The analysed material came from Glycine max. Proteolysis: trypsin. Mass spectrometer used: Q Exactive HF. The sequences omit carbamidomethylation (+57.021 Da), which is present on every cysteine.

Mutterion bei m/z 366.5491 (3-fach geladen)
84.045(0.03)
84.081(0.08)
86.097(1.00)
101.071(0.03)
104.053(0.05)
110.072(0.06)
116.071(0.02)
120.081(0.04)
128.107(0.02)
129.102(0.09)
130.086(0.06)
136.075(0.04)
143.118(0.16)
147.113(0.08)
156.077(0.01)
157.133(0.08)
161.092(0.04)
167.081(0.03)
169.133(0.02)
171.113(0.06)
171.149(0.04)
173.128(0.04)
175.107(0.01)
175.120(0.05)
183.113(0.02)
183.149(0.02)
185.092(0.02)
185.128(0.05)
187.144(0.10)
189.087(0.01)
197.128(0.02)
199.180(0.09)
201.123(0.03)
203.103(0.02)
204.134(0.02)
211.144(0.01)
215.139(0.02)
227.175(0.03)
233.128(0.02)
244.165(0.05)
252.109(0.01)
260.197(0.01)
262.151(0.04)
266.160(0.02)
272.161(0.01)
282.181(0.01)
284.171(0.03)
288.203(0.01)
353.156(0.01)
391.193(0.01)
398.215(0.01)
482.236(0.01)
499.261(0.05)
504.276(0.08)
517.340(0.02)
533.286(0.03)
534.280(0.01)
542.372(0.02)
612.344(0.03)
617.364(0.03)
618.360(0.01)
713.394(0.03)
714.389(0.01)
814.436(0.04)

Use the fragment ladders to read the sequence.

The neutral mass of the precursor (m/z 366.5491, 3+) is 1096.625 Da.

Starting from water plus a proton (19.018), the y series reads from the C-terminus:
y1 147.113: +128.095 = K
y2 284.171: +137.058 = H
y3 398.215: +114.044 = N
y4 499.261: +101.046 = T
y5 612.344: +113.083 = L/I
y6 713.394: +101.050 = T
y7 814.436: +101.042 = T
Whole peptide (MH+) minus the last y ion: 283.20 = a stretch of undetermined residues

From these steps alone: [gap 283.20]TTLTNHK. Any L could be I.

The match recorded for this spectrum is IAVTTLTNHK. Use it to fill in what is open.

283.20: IAV, 283.190 by calculation
Whole peptide: calculated 1096.624 Da, measured 1096.625.

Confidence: very strong
What each peak is:
mz,ion
84.081,immonium K-NH3
86.097,immonium L/I
110.072,immonium H
129.102,y1-H2O+
130.086,y1-NH3+
143.118,internal AV-CO
147.113,y1+
157.133,a2+
171.113,internal AV
173.128,internal VT-CO
175.107,internal TT-CO
183.113,internal VT-H2O
185.092,internal TT-H2O
185.128,b2+
187.144,internal TL-CO
197.128,internal TL-H2O
201.123,internal VT
203.103,internal TT
215.139,internal TL
252.109,internal NH
266.160,y2-H2O+
272.161,internal AVT
284.171,y2+
353.156,internal TNH
398.215,y3+
482.236,y4-NH3+
499.261,y4+
612.344,y5+
713.394,y6+
814.436,y7+